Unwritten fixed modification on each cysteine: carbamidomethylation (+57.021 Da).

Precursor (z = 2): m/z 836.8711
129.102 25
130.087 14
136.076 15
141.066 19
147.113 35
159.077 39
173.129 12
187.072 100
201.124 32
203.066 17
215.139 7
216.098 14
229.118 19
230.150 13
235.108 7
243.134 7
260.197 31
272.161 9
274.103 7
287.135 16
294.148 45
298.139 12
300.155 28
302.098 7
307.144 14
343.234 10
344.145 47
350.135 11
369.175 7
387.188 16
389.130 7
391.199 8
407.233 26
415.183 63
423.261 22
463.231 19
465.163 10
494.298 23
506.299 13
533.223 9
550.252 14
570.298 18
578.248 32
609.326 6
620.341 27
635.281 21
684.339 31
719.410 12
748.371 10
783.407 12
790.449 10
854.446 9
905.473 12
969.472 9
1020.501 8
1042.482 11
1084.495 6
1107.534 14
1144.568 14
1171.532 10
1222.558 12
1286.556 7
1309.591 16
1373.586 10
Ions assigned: 147.113 (y1 +K), 294.148 (y2 +M[+15.9949]), 407.233 (y3 +L), 570.298 (y4 +Y), 684.339 (y5 +N), 783.407 (y6 +V), 854.446 (y7 +A), 969.472 (y8 +D), 1084.495 (y9 +D), 1171.532 (y10 +S), 1286.556 (y11 +D), 1373.586 (y12 +S), 187.072 (b2 +GE), 300.155 (b3 +L), 387.188 (b4 +S), 129.102 (y1-H2O), 130.087 (y1-NH3), 230.150 (y2-CH4SO), 343.234 (y3-CH4SO), 506.299 (y4-CH4SO), 620.341 (y5-CH4SO), 719.410 (y6-CH4SO), 790.449 (y7-CH4SO), 905.473 (y8-CH4SO), 1020.501 (y9-CH4SO), 1107.534 (y10-CH4SO), 1222.558 (y11-CH4SO), 1309.591 (y12-CH4SO), 369.175 (b4-H2O), 159.077 (a2), 272.161 (a3), 173.129 (internal-LS-CO), 201.124 (internal-LS), 203.066 (internal-SD), 215.139 (internal-EL-CO), 243.134 (internal-EL), 302.098 (internal-DDA), 389.130 (internal-SDDA), 391.199 (internal-NYL), 136.076 (imm Y)
Putative peptide: GELSDSDDAVNYLM[+15.9949]K
Match probability: 0.99
Mods: oxidation on M14; Formula: C69H109N17O29S; Error: -1.3 ppm; Matched intensity: 61%; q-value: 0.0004; Taxon: Spodoptera frugiperda; Observed mass: 1671.728 Da; Order not fixed by the main ion series: G1-E2

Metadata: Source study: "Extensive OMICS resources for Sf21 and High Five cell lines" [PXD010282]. Organisms in this study: Spodoptera frugiperda and Trichoplusia ni. Experimental condition: strain: Sf21; material: cells; extract: tryptic peptides, high pH reversed-phase prefractionated; method: MaxQuant Andromeda peak list, HCD FTMS. Peptides were generated by digestion with trypsin. Fragment peaks have been charge-reduced to 1+ wherever their charge could be determined.